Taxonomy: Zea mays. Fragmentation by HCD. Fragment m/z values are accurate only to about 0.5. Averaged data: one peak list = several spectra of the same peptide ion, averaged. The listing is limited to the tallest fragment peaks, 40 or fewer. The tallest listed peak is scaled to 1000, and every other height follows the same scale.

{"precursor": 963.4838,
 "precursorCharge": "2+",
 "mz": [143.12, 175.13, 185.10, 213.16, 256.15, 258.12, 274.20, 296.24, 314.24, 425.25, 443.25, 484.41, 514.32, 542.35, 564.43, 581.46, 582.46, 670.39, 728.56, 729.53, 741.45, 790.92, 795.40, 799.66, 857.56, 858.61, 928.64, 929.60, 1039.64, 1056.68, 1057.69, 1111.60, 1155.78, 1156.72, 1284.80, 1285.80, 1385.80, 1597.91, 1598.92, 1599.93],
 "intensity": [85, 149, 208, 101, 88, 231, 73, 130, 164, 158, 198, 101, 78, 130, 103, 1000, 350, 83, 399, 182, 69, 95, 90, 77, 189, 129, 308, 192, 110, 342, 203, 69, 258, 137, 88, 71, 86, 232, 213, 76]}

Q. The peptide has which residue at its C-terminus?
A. Arginine (R)

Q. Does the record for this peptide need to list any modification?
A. No modification to report.

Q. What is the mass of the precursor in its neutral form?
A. The neutral mass is 1924.953 Da, from (m/z − 1.00728) × 2.

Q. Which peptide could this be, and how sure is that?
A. AAADPDTEVQAEFPPLVR
ID confidence: 99%

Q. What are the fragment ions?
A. b2 143.12; y1 175.13; y2 274.20; y4 484.41; y5-NH3 564.43; y5 581.46; y5+i 582.46; y6 728.56; y6+i 729.53; y14²⁺ 799.66; y7 857.56; y7+i 858.61; y8 928.64; y8+i 929.60; y9-NH3 1039.64; y9 1056.68; y9+i 1057.69; y10 1155.78; y10+i 1156.72; y11 1284.80; y11+i 1285.80; y12 1385.80; y14 1597.91; y14+i 1598.92

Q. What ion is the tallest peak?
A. You are looking at y5 at m/z 581.46, which corresponds to the last 5 residues (PPLVR), charge 1+.

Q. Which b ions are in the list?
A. b2.

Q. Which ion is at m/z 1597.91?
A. The annotation at m/z 1597.91 is y14, which stands for the last 14 residues (PDTEVQAEFPPLVR), charge 1+.

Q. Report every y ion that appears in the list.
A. y1, y2, y4, y5, y6, y7, y8, y9, y10, y11, y12 and y14.